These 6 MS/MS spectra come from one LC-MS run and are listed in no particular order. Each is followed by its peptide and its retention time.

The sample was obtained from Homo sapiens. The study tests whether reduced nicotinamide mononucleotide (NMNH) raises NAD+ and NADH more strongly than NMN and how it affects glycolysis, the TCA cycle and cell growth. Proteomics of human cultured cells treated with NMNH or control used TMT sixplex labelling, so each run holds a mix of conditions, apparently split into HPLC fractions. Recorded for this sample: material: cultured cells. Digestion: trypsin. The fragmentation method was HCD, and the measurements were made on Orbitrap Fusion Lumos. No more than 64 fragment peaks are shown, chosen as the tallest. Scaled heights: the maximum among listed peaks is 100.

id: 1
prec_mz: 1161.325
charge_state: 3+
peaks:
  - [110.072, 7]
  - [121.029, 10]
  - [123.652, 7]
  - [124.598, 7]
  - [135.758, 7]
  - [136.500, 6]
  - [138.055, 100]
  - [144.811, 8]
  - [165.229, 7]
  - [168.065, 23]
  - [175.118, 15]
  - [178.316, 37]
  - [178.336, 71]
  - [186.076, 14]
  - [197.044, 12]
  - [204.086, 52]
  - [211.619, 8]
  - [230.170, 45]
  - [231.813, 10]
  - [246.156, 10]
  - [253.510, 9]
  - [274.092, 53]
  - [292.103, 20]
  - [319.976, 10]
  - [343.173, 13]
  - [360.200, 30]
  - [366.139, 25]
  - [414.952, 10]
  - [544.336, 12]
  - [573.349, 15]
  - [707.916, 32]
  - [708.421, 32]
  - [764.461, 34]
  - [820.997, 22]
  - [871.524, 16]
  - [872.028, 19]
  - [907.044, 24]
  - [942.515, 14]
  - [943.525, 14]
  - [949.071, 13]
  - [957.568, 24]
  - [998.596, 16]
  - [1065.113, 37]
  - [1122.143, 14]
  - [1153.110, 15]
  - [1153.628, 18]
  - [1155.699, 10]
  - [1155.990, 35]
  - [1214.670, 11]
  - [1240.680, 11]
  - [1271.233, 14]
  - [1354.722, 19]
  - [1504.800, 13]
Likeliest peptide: (tmt)-TIEELQNK(tmt)ILTATVDNANILLQIDNAR (prob. 0.99)
Peak identities: cleaved tag at 230.170, b9++ at 764.461, b8++ iso1 at 708.421, b8++ at 707.916, y3 at 360.200, b12++ at 907.044, b13++ at 957.568, b10++ at 820.997, y12 at 1354.722, b11++ iso1 at 872.028, b14-NH3++ at 998.596, b11++ at 871.524, y1 at 175.118, b3 at 573.349, b6 at 943.525, y3-NH3 at 343.173, y11 at 1240.680, y2 at 246.156
Recorded at 105.9 min

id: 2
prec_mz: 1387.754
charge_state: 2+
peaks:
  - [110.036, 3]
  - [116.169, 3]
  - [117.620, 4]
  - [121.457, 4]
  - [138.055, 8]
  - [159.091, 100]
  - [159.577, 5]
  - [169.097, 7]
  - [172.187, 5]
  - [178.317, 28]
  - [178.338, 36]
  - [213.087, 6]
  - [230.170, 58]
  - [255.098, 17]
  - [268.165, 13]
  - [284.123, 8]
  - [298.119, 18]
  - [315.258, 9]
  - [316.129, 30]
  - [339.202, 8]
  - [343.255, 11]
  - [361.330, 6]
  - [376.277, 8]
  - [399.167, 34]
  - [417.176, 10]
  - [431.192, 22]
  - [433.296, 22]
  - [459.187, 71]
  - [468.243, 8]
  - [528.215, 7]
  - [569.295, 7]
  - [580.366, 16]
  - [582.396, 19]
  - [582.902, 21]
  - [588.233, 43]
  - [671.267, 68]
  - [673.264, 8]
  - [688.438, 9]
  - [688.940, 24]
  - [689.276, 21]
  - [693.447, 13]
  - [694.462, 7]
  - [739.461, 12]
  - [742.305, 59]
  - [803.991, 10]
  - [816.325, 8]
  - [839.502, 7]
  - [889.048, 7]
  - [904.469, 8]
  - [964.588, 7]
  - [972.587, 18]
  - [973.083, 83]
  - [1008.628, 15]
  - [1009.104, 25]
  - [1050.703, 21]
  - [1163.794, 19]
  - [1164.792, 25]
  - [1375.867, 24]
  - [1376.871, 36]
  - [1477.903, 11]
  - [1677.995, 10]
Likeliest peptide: (ac)-TEWETAAPAVAETPDIK(tmt)LFGK(tmt) (prob. 0.99)
Peak identities: imm. W at 159.091, b3 at 459.187, b5-H2O at 671.267, b6-H2O at 742.305, cleaved tag at 230.170, b4 at 588.233, y8 iso1 at 1376.871, int. WET-H2O at 399.167, int. EW at 316.129, y6 iso1 at 1164.792, y8 at 1375.867, a3 at 431.192, y2 at 433.296, y5 at 1050.703, b5 at 689.276, y6 at 1163.794, int. EW-H2O at 298.119, y14++ at 972.587, b2-H2O at 255.098, y3 at 580.366, y4 at 693.447, int. PAV at 268.165, int. WET at 417.176, y1 at 376.277, int. APAV at 339.202, int. PAVAE at 468.243, int. PAVAET at 569.295, int. AP at 169.097, int. PD at 213.087
Recorded at 95.4 min

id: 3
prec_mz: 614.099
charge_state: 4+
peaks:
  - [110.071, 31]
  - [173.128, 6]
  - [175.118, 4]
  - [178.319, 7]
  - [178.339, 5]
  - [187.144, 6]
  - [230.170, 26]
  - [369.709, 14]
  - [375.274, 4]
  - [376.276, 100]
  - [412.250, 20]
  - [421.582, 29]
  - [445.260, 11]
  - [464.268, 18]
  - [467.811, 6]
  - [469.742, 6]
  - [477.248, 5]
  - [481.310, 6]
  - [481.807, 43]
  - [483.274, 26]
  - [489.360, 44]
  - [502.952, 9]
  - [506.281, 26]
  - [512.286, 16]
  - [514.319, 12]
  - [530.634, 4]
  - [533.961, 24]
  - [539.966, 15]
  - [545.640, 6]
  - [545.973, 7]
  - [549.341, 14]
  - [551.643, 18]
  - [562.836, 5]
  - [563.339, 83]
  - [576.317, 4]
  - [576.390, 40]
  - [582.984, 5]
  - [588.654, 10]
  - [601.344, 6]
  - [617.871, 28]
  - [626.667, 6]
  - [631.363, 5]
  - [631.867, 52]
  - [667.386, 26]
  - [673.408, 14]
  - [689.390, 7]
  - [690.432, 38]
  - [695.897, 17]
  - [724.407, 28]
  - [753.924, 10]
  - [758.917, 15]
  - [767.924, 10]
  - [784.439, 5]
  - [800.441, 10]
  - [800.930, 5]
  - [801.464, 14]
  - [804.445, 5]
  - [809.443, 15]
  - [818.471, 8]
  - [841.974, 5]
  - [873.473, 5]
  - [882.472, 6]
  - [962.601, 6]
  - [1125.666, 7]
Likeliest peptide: (tmt)-FK(tmt)VEYHAGGSTQNSIK(tmt) (prob. 0.99)
Peak identities: y1 at 376.276, b5++ at 563.339, b6++ at 631.867, y2 at 489.360, b4++ at 481.807, y3 at 576.390, y4 at 690.432, imm. H at 110.071, b6+++ at 421.582, b9++ at 724.407, cleaved tag at 230.170, b9+++ at 483.274, b7++ at 667.386, b8+++ at 464.268, b8++ at 695.897, b10+++ at 512.286, b11-H2O++ at 809.443, b10-H2O++ at 758.917, y4-NH3 at 673.408, y5-NH3 at 801.464, b7+++ at 445.260, b10++ at 767.924, b12+++ at 588.654, b5 at 1125.666, b11+++ at 545.973, b13+++ at 626.667, b4 at 962.601, b12++ at 882.472, b12-H2O++ at 873.473
Recorded at 39.6 min

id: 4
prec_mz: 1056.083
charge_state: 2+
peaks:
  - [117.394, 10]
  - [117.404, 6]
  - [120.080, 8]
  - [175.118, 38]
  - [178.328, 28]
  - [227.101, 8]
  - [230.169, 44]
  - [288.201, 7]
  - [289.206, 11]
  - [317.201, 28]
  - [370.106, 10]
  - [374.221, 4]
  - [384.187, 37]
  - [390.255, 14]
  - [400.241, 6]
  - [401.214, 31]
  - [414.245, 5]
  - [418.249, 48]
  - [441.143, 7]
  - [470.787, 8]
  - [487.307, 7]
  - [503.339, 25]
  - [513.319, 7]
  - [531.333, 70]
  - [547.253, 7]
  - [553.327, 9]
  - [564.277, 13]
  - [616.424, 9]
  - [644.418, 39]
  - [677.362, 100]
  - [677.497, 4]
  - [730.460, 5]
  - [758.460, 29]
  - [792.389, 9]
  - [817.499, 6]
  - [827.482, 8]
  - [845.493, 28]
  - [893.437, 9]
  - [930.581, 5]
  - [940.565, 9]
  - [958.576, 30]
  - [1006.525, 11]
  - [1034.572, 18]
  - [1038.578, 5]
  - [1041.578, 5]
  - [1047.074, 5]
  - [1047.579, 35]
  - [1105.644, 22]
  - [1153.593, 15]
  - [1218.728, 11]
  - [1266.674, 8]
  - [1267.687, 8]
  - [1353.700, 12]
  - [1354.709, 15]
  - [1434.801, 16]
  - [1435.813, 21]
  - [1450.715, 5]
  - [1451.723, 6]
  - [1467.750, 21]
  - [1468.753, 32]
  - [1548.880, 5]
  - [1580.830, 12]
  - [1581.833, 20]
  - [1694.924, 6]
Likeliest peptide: (tmt)-STLINSLFLTDLYPER (prob. 0.99)
Peak identities: y5 at 677.362, b3 at 531.333, b2 at 418.249, cleaved tag at 230.169, b4 at 644.418, y1 at 175.118, y3-NH3 at 384.187, y12 iso1 at 1468.753, y3 at 401.214, b7 at 958.576, b5 at 758.460, b6 at 845.493, b1 at 317.201, a3 at 503.339, b8 at 1105.644, b11 iso1 at 1435.813, y12 at 1467.750, y13 iso1 at 1581.833, b11 at 1434.801, y11 iso1 at 1354.709, y9 at 1153.593, a2 at 390.255, y4 at 564.277, y11 at 1353.700, y13 at 1580.830, a1 at 289.206, y8 at 1006.525, b9 at 1218.728, y6 at 792.389, b7-H2O at 940.565, y7 at 893.437, a4 at 616.424, y10 iso1 at 1267.687, b6-H2O at 827.482, int. PE at 227.101, y10 at 1266.674, imm. F at 120.080, y4-NH3 at 547.253, b3-H2O at 513.319, b2-H2O at 400.241, a6 at 817.499, y12-NH3 iso1 at 1451.723, a7 at 930.581, p-H2O++ at 1047.074, y12-NH3 at 1450.715
Recorded at 101.6 min

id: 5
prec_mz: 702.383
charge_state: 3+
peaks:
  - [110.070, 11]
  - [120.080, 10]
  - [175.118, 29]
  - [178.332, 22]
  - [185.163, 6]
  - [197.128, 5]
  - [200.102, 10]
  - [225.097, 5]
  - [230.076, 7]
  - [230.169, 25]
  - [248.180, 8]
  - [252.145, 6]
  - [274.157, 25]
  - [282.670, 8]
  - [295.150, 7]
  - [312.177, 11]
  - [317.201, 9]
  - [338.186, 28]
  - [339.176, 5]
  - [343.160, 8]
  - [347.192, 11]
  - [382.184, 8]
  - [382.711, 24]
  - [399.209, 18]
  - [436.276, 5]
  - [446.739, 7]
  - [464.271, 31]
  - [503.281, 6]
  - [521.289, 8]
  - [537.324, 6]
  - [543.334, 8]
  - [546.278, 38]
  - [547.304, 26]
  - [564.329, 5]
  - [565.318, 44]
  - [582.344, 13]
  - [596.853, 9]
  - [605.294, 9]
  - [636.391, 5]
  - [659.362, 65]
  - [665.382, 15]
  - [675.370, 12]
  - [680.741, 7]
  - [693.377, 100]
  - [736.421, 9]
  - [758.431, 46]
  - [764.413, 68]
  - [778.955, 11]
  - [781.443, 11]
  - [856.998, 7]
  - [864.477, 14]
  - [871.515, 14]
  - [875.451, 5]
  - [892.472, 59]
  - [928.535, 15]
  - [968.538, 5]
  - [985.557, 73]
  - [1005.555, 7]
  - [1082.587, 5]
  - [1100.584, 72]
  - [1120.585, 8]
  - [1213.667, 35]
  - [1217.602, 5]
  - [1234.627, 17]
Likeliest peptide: (tmt)-SFTQAQLDGGLVLFSHR (prob. 0.99)
Peak identities: b4 at 693.377, y9 at 985.557, y10 at 1100.584, b5 at 764.413, y5 at 659.362, b6 at 892.472, y6 at 758.431, b3 at 565.318, y4 at 546.278, y11 at 1213.667, b2 at 464.271, y1 at 175.118, b3-H2O at 547.304, cleaved tag at 230.169, y3 at 399.209, b10 at 1234.627, a4 at 665.382, y8 at 928.535, a6 at 864.477, y7 at 871.515, b4-H2O at 675.370, imm. H at 110.070, y2 at 312.177, imm. F at 120.080, int. QA at 200.102, a5 at 736.421, b1 at 317.201, y3-NH3 at 382.184, int. LDGG at 343.160, b8 at 1120.585, int. DGG at 230.076, b7 at 1005.555, y2-NH3 at 295.150, a3 at 537.324, b6-NH3 at 875.451, int. SH at 225.097, y9-NH3 at 968.538, a2 at 436.276, b10-NH3 at 1217.602
Recorded at 72.2 min

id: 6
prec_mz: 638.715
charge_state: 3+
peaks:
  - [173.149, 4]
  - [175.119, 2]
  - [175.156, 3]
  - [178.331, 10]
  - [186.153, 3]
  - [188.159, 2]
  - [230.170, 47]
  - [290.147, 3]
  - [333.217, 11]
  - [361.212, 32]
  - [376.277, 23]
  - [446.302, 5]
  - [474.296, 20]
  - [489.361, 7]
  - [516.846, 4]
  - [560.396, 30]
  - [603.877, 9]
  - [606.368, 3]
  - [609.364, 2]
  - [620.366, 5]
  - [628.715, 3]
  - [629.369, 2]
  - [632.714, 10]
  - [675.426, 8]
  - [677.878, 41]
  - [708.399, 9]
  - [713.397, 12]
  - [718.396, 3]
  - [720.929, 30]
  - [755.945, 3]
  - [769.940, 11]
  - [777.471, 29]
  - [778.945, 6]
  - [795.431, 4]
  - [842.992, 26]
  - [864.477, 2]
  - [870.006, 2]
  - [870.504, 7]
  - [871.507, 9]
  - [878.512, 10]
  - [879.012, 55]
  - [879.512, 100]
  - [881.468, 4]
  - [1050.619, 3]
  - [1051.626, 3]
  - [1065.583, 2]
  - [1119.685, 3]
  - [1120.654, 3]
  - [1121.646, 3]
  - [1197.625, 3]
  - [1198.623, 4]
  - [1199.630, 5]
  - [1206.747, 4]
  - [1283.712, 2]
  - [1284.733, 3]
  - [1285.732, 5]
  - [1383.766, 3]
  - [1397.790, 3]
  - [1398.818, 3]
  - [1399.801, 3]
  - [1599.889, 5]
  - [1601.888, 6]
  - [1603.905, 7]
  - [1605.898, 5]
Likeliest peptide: (tmt)-MIYASSK(tmt)DAIK(tmt) (prob. 0.99)
Peak identities: cleaved tag at 230.170, b8++ at 677.878, b1 at 361.212, y3 at 560.396, y9++ at 720.929, y10++ at 777.471, y1 at 376.277, b2 at 474.296, b9++ at 713.397, b10++ at 769.940, a1 at 333.217, p-H2O+++ at 632.714, b4 at 708.399, y7++ at 603.877, y4 at 675.426, y2 at 489.361, a2 at 446.302, b7++ at 620.366, y5++ at 516.846, b5 at 795.431, y7 at 1206.747, a3 at 609.364
Recorded at 48.0 min